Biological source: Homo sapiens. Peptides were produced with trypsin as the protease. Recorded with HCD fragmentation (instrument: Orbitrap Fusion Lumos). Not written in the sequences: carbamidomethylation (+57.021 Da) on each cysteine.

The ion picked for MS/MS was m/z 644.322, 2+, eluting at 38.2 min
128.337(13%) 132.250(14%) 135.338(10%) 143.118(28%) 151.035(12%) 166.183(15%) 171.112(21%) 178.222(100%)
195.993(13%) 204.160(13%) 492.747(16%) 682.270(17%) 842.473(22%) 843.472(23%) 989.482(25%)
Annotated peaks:
- 143.118: a2
- 171.112: b2
- 492.747: y7-H2O^2
- 842.473: y6
- 843.472: y6 13C
Best hit: AVDCPENIK[GG]K [uncertain]
Observed mass: 1286.629 Da